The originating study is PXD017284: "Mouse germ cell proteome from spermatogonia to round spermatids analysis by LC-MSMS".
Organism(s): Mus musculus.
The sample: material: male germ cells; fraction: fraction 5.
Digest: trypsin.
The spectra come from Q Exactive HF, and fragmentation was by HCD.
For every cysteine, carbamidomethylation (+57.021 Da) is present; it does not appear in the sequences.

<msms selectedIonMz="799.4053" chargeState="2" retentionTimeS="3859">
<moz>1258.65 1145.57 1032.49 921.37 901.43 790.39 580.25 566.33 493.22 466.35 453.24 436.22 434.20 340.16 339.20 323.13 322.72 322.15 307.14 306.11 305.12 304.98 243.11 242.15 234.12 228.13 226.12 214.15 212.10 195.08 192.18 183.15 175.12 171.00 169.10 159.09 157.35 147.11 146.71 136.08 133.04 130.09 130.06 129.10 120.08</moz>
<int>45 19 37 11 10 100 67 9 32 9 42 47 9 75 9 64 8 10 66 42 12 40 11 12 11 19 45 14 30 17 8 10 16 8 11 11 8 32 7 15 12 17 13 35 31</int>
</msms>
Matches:
* NPQLLNQPISWCK - firm
Mods: only the fixed ones
Chemical formula: C71H112N20O20S
Calculated monoisotopic mass: 1596.8082 Da
Share of listed intensity explained: 77%
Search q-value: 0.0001
Source protein: DNA polymerase alpha catalytic subunit (Pola1, P33609)
Taxon: Mus musculus
Precursor neutral mass: 1596.796 Da
Fragment assignments: 790.39 is y6, 340.16 is b3, 580.25 is y4, 307.14 is y2, 323.13 is b3-NH3, 436.22 is b4-NH3, 226.12 is internal PQ, 1258.65 is y10, 453.24 is b4, 1032.49 is y8, 129.10 is y1-H2O, 147.11 is y1, 493.22 is y3, 212.10 is b2, 1145.57 is y9, 228.13 is internal LN, 195.08 is b2-NH3, 130.09 is y1-NH3, 214.15 is internal QL-CO, 242.15 is internal QL, 133.04 is C(cam) immonium, 159.09 is W immonium, 243.11 is internal NQ, 901.43 is y7-NH3, 322.15 is b3-H2O, 339.20 is internal PQL, 566.33 is b5